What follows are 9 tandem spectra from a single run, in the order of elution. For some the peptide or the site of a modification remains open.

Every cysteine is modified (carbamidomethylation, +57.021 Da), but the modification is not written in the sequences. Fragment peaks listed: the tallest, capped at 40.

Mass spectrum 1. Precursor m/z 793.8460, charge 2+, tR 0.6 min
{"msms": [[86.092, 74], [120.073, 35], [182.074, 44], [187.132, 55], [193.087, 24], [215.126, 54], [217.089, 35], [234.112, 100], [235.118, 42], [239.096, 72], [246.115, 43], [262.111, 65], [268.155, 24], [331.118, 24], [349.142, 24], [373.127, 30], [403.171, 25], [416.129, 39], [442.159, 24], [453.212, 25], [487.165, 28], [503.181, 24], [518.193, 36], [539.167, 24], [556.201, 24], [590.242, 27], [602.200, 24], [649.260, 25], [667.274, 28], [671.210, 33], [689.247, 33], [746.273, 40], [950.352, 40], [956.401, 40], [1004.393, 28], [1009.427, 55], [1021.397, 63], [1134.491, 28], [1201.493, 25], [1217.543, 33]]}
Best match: NFSWNDADALTLGY (confidence 90%)
Precursor error: -17.3 ppm
Stretches of unproven order: N1-N5, D6-D8, T11-Y14
Explained peaks:
b4-NH3: 518.193
b5: 649.260
b8: 950.352
b9-NH3: 1004.393
b9: 1021.397
b10: 1134.491
b11-H2O: 1217.543

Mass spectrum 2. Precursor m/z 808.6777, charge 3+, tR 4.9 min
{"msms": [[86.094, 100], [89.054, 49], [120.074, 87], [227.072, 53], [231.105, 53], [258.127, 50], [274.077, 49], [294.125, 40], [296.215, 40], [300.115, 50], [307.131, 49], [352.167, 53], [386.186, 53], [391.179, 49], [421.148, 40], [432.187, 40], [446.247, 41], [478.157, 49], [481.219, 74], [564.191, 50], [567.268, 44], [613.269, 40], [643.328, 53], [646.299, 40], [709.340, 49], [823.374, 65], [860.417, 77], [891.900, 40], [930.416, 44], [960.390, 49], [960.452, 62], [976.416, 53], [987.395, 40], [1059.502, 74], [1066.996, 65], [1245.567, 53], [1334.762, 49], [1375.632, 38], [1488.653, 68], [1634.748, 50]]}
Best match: GSM(ox)FGFFFNENAVHDFDDALK (confidence 90%)
Precursor error: -17.1 ppm
Protein match: Glutamate-1-semialdehyde 2,1-aminomutase (hemL, P56115)
Stretches of unproven order: G1-M3, F4-F7, F8-A12, D15-K21
Explained peaks:
imm(L/I): 86.094
internal FGF: 352.167
b4-H2O: 421.148
b5-CH4SO: 432.187
y7: 823.374
y8: 960.452
y9: 1059.502
y18²⁺: 1066.996
y14: 1634.748

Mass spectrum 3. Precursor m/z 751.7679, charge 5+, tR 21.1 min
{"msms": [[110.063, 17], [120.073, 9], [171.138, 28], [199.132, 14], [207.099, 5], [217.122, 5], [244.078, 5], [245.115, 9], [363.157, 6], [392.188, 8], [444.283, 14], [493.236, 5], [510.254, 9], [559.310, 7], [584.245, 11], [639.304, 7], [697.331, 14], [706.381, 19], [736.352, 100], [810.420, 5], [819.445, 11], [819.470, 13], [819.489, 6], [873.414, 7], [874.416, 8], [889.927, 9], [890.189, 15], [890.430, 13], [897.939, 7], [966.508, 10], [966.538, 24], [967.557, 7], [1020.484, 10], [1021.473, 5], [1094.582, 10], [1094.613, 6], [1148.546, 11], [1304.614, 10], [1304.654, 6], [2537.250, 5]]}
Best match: VVGFGSNHLIEAIELEDHPFFVGVQFHPEFTSR (confidence 60%)
Explained peaks:
y4-NH3: 493.236
y4: 510.254
y5: 639.304
y6: 736.352
y7: 873.414
y15²⁺: 897.939
y8: 1020.484
y9: 1148.546
y11: 1304.654

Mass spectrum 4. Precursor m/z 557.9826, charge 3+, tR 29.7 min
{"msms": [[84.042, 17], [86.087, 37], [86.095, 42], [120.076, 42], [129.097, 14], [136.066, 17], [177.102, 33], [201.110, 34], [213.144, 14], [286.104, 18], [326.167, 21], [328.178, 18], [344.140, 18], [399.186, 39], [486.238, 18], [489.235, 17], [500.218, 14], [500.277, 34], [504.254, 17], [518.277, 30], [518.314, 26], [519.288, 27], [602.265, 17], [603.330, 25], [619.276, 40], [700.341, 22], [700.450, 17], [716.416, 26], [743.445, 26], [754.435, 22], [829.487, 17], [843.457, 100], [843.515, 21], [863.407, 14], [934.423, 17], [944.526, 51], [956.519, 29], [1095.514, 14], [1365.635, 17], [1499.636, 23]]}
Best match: RIFTPIDIIVDEIK (confidence 90%)
Precursor error: -20.8 ppm
Stretches of unproven order: R1-T4, P5-I6, D11-K14
Explained peaks:
imm(L/I): 86.095
internal PID: 326.167
internal VDE: 344.140
y4: 504.254
b4: 518.314
y5: 603.330
y6: 716.416
b13-H2O²⁺: 754.435
y7: 829.487
b7: 843.457
y8: 944.526

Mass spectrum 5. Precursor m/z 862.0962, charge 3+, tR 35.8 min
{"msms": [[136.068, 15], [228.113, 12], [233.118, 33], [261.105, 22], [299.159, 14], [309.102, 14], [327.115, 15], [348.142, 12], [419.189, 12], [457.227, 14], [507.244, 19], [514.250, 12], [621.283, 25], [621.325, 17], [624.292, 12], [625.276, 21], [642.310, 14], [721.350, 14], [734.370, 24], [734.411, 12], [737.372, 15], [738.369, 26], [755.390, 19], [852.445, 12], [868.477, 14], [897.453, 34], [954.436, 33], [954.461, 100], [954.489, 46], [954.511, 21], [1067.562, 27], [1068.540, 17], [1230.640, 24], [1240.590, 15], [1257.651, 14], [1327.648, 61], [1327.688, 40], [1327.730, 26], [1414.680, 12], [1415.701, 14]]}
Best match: QTNLGQLLNSTSPYLGYINANFR (confidence 90%)
Precursor error: -16.0 ppm
Stretches of unproven order: Q1-Q6, N9-S12, Y17-R23
Explained peaks:
b6: 642.310
b7-NH3: 738.369
b7: 755.390
b8: 868.477
y7: 897.453
y8: 954.489
y9: 1067.562
y10: 1230.640
b12: 1257.651
y11: 1327.688

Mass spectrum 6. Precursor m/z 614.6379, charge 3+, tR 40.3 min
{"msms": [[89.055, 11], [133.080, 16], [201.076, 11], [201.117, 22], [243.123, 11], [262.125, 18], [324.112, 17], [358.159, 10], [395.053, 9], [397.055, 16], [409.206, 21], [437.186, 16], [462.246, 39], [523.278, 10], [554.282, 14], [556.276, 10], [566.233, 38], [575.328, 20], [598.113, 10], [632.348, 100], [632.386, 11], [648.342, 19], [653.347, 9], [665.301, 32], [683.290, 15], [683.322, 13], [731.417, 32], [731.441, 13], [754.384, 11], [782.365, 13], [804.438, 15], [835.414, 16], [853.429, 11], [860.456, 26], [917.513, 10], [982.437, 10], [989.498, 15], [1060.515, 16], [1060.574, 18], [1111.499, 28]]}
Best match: EPDLEVVAEEVGLSLDK (confidence 90%)
Precursor error: -21.0 ppm
Protein match: RNA polymerase sigma factor RpoD (rpoD, P55993)
Stretches of unproven order: E1-V6, V7-A8, S14-K17
Explained peaks:
b3-H2O: 324.112
internal DLE: 358.159
y4: 462.246
b5-H2O: 566.233
y5: 575.328
y6: 632.348
internal PDLEVV: 653.347
b6-H2O: 665.301
b6: 683.322
y7: 731.441
b8-H2O: 835.414
b8: 853.429
y8: 860.456
y9: 989.498
b10: 1111.499

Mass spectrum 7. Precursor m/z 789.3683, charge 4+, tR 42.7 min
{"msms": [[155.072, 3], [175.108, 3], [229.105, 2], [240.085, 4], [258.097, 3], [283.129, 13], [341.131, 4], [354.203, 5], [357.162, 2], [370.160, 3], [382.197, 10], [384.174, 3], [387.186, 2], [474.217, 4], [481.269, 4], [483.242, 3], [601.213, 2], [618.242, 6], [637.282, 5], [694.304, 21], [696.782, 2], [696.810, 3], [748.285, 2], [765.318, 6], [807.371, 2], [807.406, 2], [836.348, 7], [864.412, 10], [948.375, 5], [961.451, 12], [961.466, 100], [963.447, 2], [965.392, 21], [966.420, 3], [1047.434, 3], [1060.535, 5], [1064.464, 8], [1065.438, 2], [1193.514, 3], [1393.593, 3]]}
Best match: NPENYFAEVEQAAFSPSNVVPGIGYSPDR (confidence 90%)
Precursor error: -7.6 ppm
Protein match: Catalase (HGK51_04270, A0ABD7CDE3)
Stretches of unproven order: N1-Y5, Q11-V19, Y25-R29
Explained peaks:
y4-NH3²⁺: 229.105
b5-NH3: 601.213
b5: 618.242
y5: 637.282
y6: 694.304
b6-NH3: 748.285
b6: 765.318
y7: 807.406
b7: 836.348
y8: 864.412
b8-NH3: 948.375
y9: 961.466
b8: 965.392
b9-NH3: 1047.434
y10: 1060.535
b9: 1064.464
b10: 1193.514

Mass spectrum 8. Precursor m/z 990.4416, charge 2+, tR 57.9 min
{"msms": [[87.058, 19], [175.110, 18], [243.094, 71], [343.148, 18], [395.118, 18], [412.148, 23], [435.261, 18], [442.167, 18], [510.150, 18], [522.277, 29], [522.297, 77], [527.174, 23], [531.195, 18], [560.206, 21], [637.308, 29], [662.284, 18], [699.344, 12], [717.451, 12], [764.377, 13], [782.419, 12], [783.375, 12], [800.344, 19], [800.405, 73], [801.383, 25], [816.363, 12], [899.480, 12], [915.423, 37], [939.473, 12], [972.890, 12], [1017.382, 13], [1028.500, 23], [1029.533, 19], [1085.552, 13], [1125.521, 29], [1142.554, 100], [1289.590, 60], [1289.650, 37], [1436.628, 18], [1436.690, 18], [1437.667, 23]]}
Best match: NQWDFFNLDYDSFIR (confidence 90%)
Precursor error: -8.2 ppm
Protein match: Methionine--tRNA ligase (metG, A0A438ZGZ2)
Stretches of unproven order: N1-D4, Y10-D11, S12-R15
Explained peaks:
y4: 522.297
y6-NH3: 783.375
y6: 800.405
y7: 915.423
y8: 1028.500
y9-NH3: 1125.521
y9: 1142.554
y11: 1436.690

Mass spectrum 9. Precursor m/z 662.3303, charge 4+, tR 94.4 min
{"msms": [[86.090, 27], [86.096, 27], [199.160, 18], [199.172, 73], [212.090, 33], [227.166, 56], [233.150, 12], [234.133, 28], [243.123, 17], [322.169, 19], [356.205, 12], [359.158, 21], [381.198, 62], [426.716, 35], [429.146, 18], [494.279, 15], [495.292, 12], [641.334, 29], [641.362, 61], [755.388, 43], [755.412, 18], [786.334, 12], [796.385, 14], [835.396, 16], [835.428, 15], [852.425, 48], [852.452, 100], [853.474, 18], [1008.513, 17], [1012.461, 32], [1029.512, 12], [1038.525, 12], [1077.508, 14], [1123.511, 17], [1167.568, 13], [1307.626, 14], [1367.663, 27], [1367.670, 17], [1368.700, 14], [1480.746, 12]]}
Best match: LLESETMELLHAIAENPNFLFSK (confidence 60%)
Explained peaks:
imm(L/I): 86.096
y5: 641.362
y6: 755.412
y7-NH3: 835.428
y7: 852.452
y18-NH3²⁺: 1029.512
y9-H2O: 1077.508
b12: 1367.670
b13: 1480.746

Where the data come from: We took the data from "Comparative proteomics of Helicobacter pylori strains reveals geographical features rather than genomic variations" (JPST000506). Recorded for this sample: organism: Helicobacter pylori. Proteins were cut into peptides with trypsin.